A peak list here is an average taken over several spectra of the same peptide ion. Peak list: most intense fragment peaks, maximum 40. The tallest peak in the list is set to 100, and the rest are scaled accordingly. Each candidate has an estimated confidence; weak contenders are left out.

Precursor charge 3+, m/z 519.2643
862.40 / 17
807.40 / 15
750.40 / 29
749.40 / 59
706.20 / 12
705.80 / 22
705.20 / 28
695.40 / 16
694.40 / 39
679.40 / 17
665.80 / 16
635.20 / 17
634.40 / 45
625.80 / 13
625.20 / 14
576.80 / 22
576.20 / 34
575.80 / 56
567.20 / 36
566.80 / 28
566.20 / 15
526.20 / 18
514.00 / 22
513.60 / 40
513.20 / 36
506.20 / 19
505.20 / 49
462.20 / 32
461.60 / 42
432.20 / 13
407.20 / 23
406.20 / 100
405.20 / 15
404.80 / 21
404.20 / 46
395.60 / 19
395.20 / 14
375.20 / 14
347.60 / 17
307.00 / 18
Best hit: KPNPEQLDEVVC(+57.02)K
Probability: 0.99
Modifications: carbamidomethylation on C12; Molecular formula: C66H110N18O23S; Matched intensity: 66%; Stretches of unproven order: K1-P2, N3-Q6, C12-K13
Labelled peaks: b6²⁺ 347.60, y6²⁺ 375.20, b7-H2O²⁺ 395.20, b7²⁺ 404.20, y3 406.20, y3 isotope 407.20, y7²⁺ 432.20, b8²⁺ 461.60, y4 505.20, y4 isotope 506.20, precursor-H2O³⁺ 513.60, b9²⁺ 526.20, b10-H2O²⁺ 566.80, b10²⁺ 575.80, b11²⁺ 625.20, y5 634.40, y11²⁺ 665.80, b6 694.40, b6 isotope 695.40, y6 749.40, y6 isotope 750.40, b7 807.40, y7 862.40

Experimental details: Species: Danio rerio. Acquired with CID fragmentation. Fragments were measured at unit resolution, so match them within 0.5 m/z.